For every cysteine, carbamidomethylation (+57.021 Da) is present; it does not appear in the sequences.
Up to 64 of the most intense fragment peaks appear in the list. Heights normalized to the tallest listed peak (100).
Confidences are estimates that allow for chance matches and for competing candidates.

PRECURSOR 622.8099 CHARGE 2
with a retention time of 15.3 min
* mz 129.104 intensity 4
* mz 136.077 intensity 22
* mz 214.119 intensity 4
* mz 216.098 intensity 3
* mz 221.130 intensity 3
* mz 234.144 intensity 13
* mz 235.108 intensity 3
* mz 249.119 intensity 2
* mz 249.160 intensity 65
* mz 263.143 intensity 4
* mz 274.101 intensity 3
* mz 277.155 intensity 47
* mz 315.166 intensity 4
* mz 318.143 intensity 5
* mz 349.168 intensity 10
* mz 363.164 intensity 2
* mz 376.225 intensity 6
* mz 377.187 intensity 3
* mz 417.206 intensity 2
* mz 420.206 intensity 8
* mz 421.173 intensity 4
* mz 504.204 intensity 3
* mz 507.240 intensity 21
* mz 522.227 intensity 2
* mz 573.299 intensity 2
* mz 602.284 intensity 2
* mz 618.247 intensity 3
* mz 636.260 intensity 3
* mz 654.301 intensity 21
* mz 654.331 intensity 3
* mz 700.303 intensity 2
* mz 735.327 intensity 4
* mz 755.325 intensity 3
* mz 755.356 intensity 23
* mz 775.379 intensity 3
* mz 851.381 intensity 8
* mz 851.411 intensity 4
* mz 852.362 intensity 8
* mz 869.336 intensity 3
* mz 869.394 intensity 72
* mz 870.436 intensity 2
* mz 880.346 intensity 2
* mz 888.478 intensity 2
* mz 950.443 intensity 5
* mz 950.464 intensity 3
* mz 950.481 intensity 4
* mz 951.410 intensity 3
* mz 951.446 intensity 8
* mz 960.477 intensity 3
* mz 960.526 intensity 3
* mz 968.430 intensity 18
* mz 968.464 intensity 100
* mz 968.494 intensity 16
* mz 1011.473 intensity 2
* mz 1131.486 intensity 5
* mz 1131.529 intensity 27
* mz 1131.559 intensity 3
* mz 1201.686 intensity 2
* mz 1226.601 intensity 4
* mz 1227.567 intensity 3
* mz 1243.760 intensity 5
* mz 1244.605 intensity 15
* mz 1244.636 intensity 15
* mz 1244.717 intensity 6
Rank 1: IYVNTFSADSK
Confidence: 99%
Precursor mass error: -2.6 ppm
Explained intensity: 76%
Cleavages seen: 9 of 10
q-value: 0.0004
Neutral mass: 1243.605 Da
Peak annotations: 136.077 [imm Y] | 214.119 [int VN] | 216.098 [int NT] | 234.144 [y2] | 235.108 [int FS] | 249.160 [a2] | 274.101 [int SAD] | 277.155 [b2] | 315.166 [int VNT] | 349.168 [y3] | 363.164 [int NTF] | 376.225 [b3] | 420.206 [y4] | 421.173 [int FSAD] | 507.240 [y5] | 573.299 [b5-H2O] | 654.301 [y6] | 755.356 [y7] | 851.381 [y8-H2O] | 852.362 [y8-NH3] | 869.394 [y8] | 950.464 [y9-H2O] | 951.446 [y9-NH3] | 968.464 [y9] | 1011.473 [b9] | 1131.529 [y10] | 1244.605 [precursor]

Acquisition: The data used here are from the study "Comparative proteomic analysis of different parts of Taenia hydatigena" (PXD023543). The material is from Taenia hydatigena. The protease here was trypsin. Instrument = TripleTOF 5600.